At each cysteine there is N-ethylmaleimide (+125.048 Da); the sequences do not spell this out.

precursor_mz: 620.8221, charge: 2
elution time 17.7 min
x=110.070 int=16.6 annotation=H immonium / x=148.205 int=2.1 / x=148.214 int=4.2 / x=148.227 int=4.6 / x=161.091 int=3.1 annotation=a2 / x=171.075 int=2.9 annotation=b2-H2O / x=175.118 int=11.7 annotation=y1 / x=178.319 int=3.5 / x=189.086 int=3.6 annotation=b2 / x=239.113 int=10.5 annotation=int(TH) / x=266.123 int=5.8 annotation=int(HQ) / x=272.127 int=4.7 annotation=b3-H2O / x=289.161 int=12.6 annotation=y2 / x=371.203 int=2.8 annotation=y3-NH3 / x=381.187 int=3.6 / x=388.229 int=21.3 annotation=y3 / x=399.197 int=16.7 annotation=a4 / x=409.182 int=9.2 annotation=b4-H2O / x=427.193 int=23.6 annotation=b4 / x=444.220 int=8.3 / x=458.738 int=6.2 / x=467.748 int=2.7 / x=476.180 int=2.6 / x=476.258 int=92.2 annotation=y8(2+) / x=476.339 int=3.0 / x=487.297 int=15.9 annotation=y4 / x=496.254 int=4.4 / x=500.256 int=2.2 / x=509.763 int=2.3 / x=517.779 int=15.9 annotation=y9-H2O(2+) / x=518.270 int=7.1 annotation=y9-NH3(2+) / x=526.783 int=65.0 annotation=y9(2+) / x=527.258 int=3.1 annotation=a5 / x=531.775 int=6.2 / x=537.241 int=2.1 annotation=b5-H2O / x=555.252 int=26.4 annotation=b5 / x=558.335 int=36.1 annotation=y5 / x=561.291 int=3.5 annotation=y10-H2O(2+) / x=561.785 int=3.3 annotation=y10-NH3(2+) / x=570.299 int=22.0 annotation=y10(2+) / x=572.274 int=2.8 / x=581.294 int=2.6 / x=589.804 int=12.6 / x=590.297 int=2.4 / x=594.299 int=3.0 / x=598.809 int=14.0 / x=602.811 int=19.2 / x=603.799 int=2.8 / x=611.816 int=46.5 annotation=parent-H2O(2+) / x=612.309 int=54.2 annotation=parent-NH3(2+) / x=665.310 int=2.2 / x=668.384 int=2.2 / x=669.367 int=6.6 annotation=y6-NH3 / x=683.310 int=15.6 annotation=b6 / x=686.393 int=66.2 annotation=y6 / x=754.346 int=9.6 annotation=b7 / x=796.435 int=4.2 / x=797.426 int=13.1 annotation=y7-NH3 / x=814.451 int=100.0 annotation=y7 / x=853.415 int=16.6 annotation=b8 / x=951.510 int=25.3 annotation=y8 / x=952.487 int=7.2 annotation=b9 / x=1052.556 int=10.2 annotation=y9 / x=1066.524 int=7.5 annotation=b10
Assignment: TSTHQQAVVNR (99%)
Modified residues: none; Molecular formula: C50H85N19O18; Calculated mass: 1239.6320 Da; Matched intensity: 87%; Bonds covered: 10 of 10; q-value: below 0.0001; Observed mass: 1239.630 Da; Stretches of unproven order: none

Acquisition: The study covers Yarrowia lipolytica and Rhodotorula toruloides. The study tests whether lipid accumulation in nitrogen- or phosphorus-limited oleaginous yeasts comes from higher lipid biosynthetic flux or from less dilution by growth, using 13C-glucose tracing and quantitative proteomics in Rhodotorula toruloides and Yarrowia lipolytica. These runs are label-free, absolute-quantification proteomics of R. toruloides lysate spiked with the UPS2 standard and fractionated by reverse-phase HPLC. Conditions of this sample: strain: IFO0880; material: cells; method: label-free data-dependent acquisition, Orbitrap Fusion Lumos. The peptides come from proteins digested with trypsin. Peptides were fragmented with HCD.